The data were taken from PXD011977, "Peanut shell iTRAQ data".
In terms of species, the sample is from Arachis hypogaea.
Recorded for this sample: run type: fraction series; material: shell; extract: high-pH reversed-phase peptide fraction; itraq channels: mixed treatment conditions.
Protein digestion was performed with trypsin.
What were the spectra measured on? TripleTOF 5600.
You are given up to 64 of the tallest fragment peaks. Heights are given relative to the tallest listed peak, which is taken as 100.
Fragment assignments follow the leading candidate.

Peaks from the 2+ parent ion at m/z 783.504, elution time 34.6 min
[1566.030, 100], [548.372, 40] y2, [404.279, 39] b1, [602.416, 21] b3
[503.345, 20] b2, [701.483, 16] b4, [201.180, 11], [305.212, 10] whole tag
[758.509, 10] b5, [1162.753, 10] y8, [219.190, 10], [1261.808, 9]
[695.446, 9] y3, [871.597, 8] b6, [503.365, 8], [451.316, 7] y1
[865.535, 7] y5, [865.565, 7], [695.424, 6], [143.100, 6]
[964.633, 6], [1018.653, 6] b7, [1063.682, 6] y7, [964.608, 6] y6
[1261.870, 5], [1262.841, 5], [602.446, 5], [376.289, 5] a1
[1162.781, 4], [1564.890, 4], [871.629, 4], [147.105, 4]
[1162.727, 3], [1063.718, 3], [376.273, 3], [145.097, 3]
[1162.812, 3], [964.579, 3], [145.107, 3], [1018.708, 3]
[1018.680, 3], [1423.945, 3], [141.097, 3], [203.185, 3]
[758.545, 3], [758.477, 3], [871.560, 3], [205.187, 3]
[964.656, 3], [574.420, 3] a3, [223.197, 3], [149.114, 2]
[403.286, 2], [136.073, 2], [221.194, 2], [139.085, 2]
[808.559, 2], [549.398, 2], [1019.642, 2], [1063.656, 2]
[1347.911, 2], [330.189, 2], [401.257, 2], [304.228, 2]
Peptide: [iTRAQ8plex]-VVVVGIFPK[iTRAQ8plex] (99%)
Modified residues: an iTRAQ 8-plex tag on the N-terminus and an iTRAQ 8-plex tag on K9; Chemical formula: C62[13C]14H128N16[15N]2O16; Explained intensity: 45%; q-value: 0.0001; Neutral mass: 1564.993 Da